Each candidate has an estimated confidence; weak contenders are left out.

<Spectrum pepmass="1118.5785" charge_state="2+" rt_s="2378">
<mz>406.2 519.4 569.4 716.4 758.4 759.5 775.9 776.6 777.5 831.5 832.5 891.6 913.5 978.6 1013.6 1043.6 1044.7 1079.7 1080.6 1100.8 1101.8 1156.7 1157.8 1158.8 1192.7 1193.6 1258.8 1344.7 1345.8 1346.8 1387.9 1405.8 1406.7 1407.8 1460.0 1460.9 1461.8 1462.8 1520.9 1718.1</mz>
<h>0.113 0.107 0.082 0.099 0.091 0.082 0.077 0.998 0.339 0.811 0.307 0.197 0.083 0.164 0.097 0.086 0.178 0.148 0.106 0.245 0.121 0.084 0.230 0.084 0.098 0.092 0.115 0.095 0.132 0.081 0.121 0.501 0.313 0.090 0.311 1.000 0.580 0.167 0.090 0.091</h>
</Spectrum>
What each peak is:
* 519.4 = y5
* 776.6 = y8 +GAE
* 891.6 = y9 +N[Deamidated]
* 978.6 = y10 +S
* 1079.7 = y11 +T
* 1192.7 = y12 +L
* 1405.8 = y14 +NV
* 1520.9 = y15 +N[Deamidated]
* 569.4 = b5
* 716.4 = b6 +F
* 831.5 = b7 +N[Deamidated]
* 1044.7 = b9 +NV
* 1157.8 = b10 +L
* 1258.8 = b11 +T
* 1345.8 = b12 +S
* 1460.9 = b13 +N[Deamidated]
* 1387.9 = y14-H2O
* 777.5 = y8 iso1
* 832.5 = b7 iso1
* 1080.6 = y11 iso1
* 1158.8 = b10 iso1
* 1193.6 = y12 iso1
* 1346.8 = b12 iso1
* 1406.7 = y14 iso1
* 1461.8 = b13 iso1
Putative peptide: AVIERFN[Deamidated]NVLTSN[Deamidated]GAEITGTK (fairly high) / AVIERFNN[Deamidated]VLTSN[Deamidated]GAEITGTK (very low)
PTMs: deamidation on N7 and deamidation on N13
Elemental formula: C96H158N26O35
Calculated monoisotopic mass: 2235.1383 Da
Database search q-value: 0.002
From protein: Small ribosomal subunit protein bS6 (rpsF, P21468)
Location: 21-41
Taxon: Bacillus subtilis
Measured neutral mass: 2235.142 Da
Residues the ladder does not order: A1-R5, N8-V9, G14-E16, I17-K21

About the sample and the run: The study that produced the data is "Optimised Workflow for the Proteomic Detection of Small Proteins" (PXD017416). Origin (species): Bacillus subtilis subsp. subtilis str. 168. Sample conditions: strain: 168 trp+; material: cells (intracellular proteins); extract: Lys-C digest; method: LTQ Orbitrap Elite, CID. Method used for fragmentation: CID. Low-resolution MS/MS; allow 0.5 m/z on fragment masses.